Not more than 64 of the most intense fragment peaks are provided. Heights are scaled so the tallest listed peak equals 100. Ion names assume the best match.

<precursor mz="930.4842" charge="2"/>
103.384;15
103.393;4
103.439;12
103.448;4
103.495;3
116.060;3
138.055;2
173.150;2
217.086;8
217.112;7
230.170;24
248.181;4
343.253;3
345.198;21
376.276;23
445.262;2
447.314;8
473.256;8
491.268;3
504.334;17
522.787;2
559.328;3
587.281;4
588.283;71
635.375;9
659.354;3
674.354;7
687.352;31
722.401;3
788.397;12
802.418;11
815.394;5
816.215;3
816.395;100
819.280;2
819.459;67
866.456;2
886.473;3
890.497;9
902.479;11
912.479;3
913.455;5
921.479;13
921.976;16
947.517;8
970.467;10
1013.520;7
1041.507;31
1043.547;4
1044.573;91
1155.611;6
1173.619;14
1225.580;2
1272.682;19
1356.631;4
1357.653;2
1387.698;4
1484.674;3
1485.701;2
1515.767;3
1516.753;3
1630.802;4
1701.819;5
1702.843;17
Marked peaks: 376.276 (y1) | 447.314 (y2) | 504.334 (y3) | 635.375 (y4) | 722.401 (y5) | 819.459 (y6) | 890.497 (y7) | 947.517 (y8) | 1044.573 (y9) | 522.787 (y9^2) | 1173.619 (y10) | 1272.682 (y11) | 1387.698 (y12) | 1515.767 (y13) | 345.198 (b1) | 473.256 (b2) | 588.283 (b3) | 687.352 (b4) | 816.395 (b5) | 913.455 (b6) | 970.467 (b7) | 1041.507 (b8) | 1225.580 (b10) | 1356.631 (b11) | 1155.611 (y10-H2O) | 445.262 (a2) | 659.354 (a4) | 788.397 (a5) | 921.479 (precursor-H2O^2) | 921.976 (precursor-NH3^2) | 230.170 (tag ion)
Likeliest peptide: [+229.1629]-DQDVEPGAPSMGAK[+229.1629]
Est. probability: 99%
Not ruled out: n/a
Formula: C73[13C]8H132N18[15N]2O27S
Precursor mass error: +2.0 ppm
Matched intensity: 79%
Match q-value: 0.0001
Order not fixed by the main ion series: none

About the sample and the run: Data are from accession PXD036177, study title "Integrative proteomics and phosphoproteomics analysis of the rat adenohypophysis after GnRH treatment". Source organism: Rattus norvegicus. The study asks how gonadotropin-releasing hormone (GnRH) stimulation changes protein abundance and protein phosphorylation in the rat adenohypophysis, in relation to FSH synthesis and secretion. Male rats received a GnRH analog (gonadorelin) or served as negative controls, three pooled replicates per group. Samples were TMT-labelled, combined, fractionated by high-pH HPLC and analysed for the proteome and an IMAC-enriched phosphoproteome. enzyme=trypsin. The fragmentation method was HCD, and the measurements were made on Q Exactive HF.